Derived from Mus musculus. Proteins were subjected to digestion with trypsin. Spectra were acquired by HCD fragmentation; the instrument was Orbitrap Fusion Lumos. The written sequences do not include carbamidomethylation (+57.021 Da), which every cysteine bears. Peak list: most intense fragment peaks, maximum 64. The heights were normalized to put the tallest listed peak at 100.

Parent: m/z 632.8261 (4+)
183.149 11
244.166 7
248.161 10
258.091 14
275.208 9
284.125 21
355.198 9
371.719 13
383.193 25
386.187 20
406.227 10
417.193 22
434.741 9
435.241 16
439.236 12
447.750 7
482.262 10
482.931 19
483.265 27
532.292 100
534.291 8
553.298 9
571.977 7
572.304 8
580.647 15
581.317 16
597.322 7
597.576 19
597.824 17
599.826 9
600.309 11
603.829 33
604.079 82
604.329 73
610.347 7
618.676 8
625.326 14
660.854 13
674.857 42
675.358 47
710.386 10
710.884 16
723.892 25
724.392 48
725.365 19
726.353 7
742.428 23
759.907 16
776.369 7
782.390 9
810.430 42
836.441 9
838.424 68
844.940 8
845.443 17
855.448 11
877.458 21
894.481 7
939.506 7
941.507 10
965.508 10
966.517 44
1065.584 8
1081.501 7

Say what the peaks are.
mz,ion
275.21,y2 +KK
435.24,y3 +C
532.29,y4 +P
742.43,y6 +PL
371.72,y6(2+)
1081.50,y9 +ATS[Phospho]
417.19,b3 +MER
838.42,b8
966.52,b9 +K
355.20,b10(3+) +P
625.33,b12(2+) +GE
674.86,b13(2+) +V
724.39,b14(2+) +V
483.27,b14(3+)
759.91,b15(2+) +A
810.43,b16(2+) +T
406.23,y7-H3PO4(2+)
844.94,b17-H3PO4(2+)
258.09,internal PC
284.13,internal PGE
383.19,internal PGEV
386.19,internal PCK
482.26,internal PGEVV
553.30,internal PGEVVA
675.36,b13(2+)+i
845.44,b17-H3PO4(2+)+i

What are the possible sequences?
MERPGPGIKPGEVVATS[Phospho]PLPCKK (0.98)

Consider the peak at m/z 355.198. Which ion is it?
The identity of the m/z 355.198 peak is b10(3+): the first 10 residues (MERPGPGIKP), charge 3+.